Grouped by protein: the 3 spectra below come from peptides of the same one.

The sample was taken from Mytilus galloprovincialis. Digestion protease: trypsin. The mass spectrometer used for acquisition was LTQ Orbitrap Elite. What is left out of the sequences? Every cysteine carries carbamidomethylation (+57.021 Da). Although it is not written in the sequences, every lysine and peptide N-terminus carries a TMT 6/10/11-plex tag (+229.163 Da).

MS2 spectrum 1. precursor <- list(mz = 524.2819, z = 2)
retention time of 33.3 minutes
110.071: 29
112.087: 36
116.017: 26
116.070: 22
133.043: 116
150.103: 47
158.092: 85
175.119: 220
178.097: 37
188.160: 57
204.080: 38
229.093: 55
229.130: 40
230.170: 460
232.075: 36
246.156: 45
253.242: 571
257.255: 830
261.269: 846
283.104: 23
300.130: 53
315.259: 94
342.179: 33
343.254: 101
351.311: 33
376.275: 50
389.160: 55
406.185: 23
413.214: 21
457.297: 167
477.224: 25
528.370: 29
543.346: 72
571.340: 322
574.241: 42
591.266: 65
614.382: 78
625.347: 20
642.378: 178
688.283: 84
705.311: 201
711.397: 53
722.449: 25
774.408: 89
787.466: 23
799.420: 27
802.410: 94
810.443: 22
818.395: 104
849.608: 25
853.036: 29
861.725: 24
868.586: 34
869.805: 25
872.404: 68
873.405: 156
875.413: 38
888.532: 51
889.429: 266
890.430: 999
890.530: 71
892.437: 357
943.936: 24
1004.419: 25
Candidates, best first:
1. INNACAR: secure, 99%
Ion assignments:
- immonium R-NH3, 112.087
- immonium C(cam), 133.043
- y1-NH3, 158.092
- y1, 175.119
- y2-NH3, 229.130
- cleaved tag, 230.170
- y2, 246.156
- int. NNA, 300.130
- a1, 315.259
- b1, 343.254
- y3-NH3, 389.160
- y3, 406.185
- b2, 457.297
- y4, 477.224
- a3, 543.346
- b3, 571.340
- y5-NH3, 574.241
- y5, 591.266
- a4, 614.382
- b4-NH3, 625.347
- b4, 642.378
- y6-NH3, 688.283
- y6, 705.311
- a5, 774.408
- b5, 802.410

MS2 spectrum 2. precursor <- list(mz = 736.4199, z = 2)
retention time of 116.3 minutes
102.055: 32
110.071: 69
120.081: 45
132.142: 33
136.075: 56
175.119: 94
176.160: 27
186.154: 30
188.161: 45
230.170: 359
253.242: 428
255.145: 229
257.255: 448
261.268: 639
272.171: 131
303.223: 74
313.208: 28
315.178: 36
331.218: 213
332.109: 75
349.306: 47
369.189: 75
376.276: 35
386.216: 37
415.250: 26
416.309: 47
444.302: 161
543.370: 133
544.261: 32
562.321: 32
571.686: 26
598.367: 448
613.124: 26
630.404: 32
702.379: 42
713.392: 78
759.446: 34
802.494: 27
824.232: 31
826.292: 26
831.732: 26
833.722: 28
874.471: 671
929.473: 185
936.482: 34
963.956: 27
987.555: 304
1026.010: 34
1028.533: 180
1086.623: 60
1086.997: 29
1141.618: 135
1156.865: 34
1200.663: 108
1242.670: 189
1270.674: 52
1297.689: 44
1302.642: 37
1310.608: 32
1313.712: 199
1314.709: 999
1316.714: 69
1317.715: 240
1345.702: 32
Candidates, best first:
1. TLVSEDLVNPR: secure, 99%
Ion assignments:
- immonium E, 102.055
- y1, 175.119
- cleaved tag, 230.170
- y2-NH3, 255.145
- y2, 272.171
- a1, 303.223
- b1, 331.218
- int. SED, 332.109
- y3-NH3, 369.189
- y3, 386.216
- a2, 416.309
- b2, 444.302
- b3, 543.370
- y5, 598.367
- b4, 630.404
- y6, 713.392
- b5, 759.446
- b6, 874.471
- y8, 929.473
- b7, 987.555
- y9, 1028.533
- b8, 1086.623
- y10, 1141.618
- b9, 1200.663

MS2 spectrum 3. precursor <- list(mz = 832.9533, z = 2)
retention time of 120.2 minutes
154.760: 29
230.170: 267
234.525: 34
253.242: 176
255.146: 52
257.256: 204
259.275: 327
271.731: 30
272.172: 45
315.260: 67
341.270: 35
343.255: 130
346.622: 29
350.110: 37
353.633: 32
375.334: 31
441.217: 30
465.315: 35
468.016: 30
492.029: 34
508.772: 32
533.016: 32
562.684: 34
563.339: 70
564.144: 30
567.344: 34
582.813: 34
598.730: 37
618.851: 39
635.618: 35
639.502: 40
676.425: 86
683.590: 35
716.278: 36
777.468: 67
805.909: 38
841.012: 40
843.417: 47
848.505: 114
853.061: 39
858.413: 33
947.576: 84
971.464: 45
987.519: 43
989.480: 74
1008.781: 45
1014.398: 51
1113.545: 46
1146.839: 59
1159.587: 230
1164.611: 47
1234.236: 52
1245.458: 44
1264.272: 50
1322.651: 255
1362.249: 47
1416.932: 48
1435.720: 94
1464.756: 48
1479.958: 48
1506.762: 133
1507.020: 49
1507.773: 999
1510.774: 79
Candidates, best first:
1. LYGITAVSAQCPR: secure, 99%
Ion assignments:
- cleaved tag, 230.170
- y2-NH3, 255.146
- y2, 272.172
- a1, 315.260
- b1, 343.255
- b3, 563.339
- b4, 676.425
- b5, 777.468
- b6, 848.505
- b7, 947.576
- y9-H2O, 971.464
- y9, 989.480
- y11, 1159.587
- y12, 1322.651

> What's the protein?
Nidogen (Entactin) (MGAL_10B075923, A0A8B6DPC7).

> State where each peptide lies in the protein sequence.
TLVSEDLVNPR (468-478), LYGITAVSAQCPR (609-621), INNACAR (622-628).

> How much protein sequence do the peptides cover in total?
5% of the protein: 31 of 667 residues.